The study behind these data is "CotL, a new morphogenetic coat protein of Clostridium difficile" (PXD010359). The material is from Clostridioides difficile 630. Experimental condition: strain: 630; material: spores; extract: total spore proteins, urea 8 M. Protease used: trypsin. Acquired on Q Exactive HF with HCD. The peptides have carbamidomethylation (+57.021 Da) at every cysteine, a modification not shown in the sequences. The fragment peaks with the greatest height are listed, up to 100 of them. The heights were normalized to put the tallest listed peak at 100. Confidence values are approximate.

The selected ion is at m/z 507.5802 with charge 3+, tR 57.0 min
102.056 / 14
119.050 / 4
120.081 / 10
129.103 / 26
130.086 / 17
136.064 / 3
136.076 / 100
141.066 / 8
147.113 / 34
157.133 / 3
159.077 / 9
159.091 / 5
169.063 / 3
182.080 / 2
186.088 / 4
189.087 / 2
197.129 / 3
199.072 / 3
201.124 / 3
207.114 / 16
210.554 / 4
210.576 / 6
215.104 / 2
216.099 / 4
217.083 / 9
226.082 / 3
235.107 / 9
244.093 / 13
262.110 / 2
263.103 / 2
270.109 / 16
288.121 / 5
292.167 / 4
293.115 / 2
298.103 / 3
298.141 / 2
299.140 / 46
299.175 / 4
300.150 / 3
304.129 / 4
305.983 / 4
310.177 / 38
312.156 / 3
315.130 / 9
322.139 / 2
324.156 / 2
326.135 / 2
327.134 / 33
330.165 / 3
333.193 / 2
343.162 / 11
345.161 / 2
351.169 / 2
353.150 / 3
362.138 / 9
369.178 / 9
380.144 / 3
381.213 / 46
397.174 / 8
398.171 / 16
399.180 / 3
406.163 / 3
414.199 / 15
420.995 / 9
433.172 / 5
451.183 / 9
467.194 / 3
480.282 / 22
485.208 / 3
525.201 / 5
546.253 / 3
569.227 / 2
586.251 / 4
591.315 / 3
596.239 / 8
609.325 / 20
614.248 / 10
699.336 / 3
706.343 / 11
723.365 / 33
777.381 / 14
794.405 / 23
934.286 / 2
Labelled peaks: 147.113 (y1 +K), 310.177 (y2 +Y), 381.213 (y3 +A), 480.282 (y4 +V), 609.325 (y5 +E), 723.365 (y6 +N), 794.405 (y7 +A), 327.134 (b2 +YY), 398.171 (b3 +A), 485.208 (b4 +S), 614.248 (b5 +E), 129.103 (y1-H2O), 130.086 (y1-NH3), 292.167 (y2-H2O), 591.315 (y5-H2O), 706.343 (y6-NH3), 777.381 (y7-NH3), 467.194 (b4-H2O), 596.239 (b5-H2O), 299.140 (a2), 586.251 (a5), 141.066 (int AS-H2O), 159.077 (int AS), 186.088 (int AN), 189.087 (int SE-CO), 199.072 (int SE-H2O), 207.114 (int YA-CO), 216.099 (int NE-CO), 217.083 (int SE), 226.082 (int NE-H2O), 235.107 (int YA), 244.093 (int NE), 270.109 (int ASE-H2O), 288.121 (int ASE), 304.129 (int YAS-H2O), 312.156 (int SEI-H2O), 315.130 (int ANE), 322.139 (int YAS), 330.165 (int SEI), 343.162 (int NEV), 414.199 (int ANEV), 451.183 (int YASE), 102.056 (immonium E), 136.076 (immonium Y)
Top hit: YYASEIANEVAYK (prob. 99%)
PTMs: none | Chemical formula: C70H101N15O23 | Calculated mass: 1519.7195 Da | Error: -0.5 ppm | Intensity explained: 82% | Cleavages seen: 11 of 12 | Species: Clostridioides difficile | Measured neutral mass: 1519.719 Da | Stretches of unproven order: none